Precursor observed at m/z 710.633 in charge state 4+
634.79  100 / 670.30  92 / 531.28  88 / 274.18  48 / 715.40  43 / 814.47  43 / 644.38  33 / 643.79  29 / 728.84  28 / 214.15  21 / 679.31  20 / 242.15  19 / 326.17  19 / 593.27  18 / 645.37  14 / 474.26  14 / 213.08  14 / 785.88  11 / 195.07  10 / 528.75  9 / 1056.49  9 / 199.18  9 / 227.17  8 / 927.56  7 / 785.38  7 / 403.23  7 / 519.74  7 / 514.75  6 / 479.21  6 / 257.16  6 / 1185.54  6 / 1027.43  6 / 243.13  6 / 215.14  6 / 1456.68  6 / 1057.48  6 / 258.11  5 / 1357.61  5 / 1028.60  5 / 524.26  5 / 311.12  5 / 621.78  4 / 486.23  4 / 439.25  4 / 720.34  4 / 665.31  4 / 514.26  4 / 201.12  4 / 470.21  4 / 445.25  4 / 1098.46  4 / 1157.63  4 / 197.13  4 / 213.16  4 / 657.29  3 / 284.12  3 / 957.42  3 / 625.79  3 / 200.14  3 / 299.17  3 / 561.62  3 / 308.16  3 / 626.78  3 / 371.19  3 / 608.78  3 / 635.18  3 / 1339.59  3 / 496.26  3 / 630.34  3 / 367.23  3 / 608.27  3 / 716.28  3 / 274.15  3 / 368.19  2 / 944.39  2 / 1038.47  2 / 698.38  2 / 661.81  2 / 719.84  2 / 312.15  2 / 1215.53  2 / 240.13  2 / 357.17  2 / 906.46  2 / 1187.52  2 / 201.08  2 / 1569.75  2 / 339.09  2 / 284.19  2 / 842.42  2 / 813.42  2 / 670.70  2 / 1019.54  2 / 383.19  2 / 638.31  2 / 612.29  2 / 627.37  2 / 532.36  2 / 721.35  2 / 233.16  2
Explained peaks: y2 (274.18), y3 (403.23), y4 (474.26), y5 (531.28), y7 (715.40), y8 (814.47), y9 (927.56), y10 (1028.60), y11 (1157.63), b2 (242.15), b3 (299.17), b8 (957.42), b8++ (479.21), b9 (1056.49), b9++ (528.75), b10 (1185.54), b10++ (593.27), b11++ (643.79), b12 (1357.61), b12++ (679.31), b13 (1456.68), b13++ (728.84), b14 (1569.75), b14++ (785.38), b16++ (906.46), y2-NH3 (257.16), y5-NH3 (514.26), y7-NH3 (698.38), b8-H2O++ (470.21), b9-H2O (1038.47), b9-H2O++ (519.74), b11-H2O++ (634.79), b12-H2O (1339.59), b12-H2O++ (670.30), b13-H2O++ (719.84), a2 (214.15), TL-H2O internal (197.13), LI-CO internal (199.18), AE internal (201.08), TV internal (201.12), VL internal (213.16), TL internal (215.14), LI internal (227.17), GAE internal (258.11), AVL internal (284.19), GAEV internal (357.17), LGAE internal (371.19), b13-H2O++ isotope (720.34), b14++ isotope (785.88)
Putative peptide: (+57.02)-IAGC(+57.02)LHM(+15.99)TVETAVLIETLVALGAEVR - low
Observed mass: 2838.503 Da

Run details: Experimental condition: genotype: wild type. Proteins were digested with trypsin. Fragmentation was carried out by HCD.